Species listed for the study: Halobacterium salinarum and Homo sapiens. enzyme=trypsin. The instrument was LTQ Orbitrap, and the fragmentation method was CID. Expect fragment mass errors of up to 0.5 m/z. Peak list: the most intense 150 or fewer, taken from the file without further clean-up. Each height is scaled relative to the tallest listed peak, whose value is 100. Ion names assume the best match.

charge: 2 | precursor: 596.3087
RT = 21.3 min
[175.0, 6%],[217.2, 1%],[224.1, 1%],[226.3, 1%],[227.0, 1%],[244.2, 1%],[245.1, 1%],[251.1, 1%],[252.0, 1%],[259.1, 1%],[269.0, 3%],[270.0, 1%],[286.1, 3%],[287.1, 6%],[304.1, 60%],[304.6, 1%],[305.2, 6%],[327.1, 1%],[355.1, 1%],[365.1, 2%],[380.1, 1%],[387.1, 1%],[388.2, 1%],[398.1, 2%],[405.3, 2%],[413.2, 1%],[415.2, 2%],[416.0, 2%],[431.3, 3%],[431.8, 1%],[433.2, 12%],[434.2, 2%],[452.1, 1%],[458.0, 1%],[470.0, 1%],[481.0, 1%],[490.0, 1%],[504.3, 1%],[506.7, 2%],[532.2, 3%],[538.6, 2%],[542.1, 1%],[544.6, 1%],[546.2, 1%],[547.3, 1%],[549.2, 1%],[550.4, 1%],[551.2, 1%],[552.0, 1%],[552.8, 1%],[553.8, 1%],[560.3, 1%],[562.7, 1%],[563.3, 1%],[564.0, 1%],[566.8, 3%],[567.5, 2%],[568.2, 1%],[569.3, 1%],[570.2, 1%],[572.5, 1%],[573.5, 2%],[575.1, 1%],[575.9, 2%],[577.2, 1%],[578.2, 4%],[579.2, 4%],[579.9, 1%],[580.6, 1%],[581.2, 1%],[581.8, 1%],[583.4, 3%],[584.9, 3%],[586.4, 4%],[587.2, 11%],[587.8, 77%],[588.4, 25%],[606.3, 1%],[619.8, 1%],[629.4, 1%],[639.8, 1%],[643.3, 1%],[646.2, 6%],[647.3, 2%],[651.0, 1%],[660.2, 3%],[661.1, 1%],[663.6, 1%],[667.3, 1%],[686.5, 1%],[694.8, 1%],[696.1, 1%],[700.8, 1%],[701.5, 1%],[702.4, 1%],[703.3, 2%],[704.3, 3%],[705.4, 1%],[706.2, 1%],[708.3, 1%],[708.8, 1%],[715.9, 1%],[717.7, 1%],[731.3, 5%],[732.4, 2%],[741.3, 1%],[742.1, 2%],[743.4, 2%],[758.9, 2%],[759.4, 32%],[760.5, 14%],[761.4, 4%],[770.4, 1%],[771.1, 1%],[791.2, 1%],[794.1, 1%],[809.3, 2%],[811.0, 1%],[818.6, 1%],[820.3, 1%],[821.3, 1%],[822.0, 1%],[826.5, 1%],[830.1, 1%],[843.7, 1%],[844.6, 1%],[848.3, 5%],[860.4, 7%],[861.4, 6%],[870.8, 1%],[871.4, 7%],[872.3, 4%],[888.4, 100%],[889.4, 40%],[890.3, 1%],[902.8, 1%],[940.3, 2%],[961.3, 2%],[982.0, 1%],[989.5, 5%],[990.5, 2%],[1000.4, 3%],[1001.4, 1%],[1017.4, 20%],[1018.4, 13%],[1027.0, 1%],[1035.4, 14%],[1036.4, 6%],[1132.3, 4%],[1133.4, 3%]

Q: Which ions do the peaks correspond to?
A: 175.0 y1 +R, 660.2 y5, 759.4 y6 +V, 888.4 y7 +E, 1035.4 y8 +F, 532.2 b4, 646.2 b5 +N, 1017.4 b8 +LEE, 1000.4 b8-NH3, 731.3 a6, 860.4 a7, 989.5 a8, 304.1 y2 or b2, 433.2 b3 or y3, 587.2 prec-H2O²⁺, 647.3 b5 iso1, 661.1 y5 iso1, 760.5 y6 iso1, 889.4 y7 iso1, 1001.4 b8-NH3 iso1, 1036.4 y8 iso1

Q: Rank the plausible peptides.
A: RFEVNLEER
Confidence: confident

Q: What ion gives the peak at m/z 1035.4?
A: The identity of the m/z 1035.4 peak is y8: the last 8 residues (FEVNLEER), charge 1+.

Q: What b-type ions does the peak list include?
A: b4, b5 and b8.

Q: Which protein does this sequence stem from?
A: Biotin carboxylase (acc, Q9HPP8, Halobacterium salinarum), residues 498 to 506.

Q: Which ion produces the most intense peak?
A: That peak, m/z 888.4, is y7: the last 7 residues (EVNLEER), charge 1+.